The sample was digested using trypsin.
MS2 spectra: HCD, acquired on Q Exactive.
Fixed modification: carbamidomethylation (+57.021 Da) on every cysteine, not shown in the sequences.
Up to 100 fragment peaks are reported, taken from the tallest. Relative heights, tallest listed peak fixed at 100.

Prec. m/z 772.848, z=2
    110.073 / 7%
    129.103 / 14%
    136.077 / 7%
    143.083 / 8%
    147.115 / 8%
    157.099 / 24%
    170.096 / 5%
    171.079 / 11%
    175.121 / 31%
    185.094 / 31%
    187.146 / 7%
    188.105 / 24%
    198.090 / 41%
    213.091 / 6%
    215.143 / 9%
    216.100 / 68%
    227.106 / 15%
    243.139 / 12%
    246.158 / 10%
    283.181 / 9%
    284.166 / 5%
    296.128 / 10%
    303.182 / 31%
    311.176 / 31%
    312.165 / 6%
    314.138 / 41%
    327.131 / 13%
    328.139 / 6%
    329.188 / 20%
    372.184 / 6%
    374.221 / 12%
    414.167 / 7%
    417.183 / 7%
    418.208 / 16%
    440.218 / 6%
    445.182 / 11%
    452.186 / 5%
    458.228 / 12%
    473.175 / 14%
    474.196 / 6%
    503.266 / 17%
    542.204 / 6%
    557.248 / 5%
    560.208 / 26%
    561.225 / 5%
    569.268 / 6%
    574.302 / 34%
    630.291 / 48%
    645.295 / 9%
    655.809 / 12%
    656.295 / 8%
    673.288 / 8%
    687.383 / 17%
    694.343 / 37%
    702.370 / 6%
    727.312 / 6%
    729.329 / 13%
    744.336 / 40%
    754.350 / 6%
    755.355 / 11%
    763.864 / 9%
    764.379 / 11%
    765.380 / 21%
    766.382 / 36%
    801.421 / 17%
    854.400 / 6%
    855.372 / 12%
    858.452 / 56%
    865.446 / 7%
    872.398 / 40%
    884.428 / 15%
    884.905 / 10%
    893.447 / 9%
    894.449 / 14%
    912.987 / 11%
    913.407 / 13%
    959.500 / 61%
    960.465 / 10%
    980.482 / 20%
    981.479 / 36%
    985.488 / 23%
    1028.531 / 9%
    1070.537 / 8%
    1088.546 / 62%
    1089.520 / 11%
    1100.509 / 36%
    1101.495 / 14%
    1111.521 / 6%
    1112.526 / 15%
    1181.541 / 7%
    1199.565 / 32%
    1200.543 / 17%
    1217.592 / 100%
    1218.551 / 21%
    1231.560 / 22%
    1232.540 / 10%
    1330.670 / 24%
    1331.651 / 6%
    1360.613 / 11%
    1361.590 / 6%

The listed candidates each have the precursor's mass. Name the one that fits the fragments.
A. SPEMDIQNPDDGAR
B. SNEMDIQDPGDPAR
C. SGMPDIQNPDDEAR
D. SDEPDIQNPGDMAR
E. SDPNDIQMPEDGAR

Best fit: A
Count the b and y ions that match: 16 for A, 4 for B, 3 for C, 3 for D and 6 for E.

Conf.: 99%
Marked peaks: 630.291 y6; 314.138 b3; 744.336 y7; 872.398 y8; 1100.509 y10; 175.121 y1; 303.182 y3; 185.094 b2; 560.208 b5; 157.099 a2; 985.488 y9; 1231.560 y11; 418.208 y4; 473.175 int(PEMD); 729.329 y13++; 327.131 int(NPD); 855.372 y8-NH3; 445.182 b4; 296.128 b3-H2O; 246.158 y2; 645.295 a6; 673.288 b6; 417.183 a4; 727.312 y7-NH3; 542.204 b5-H2O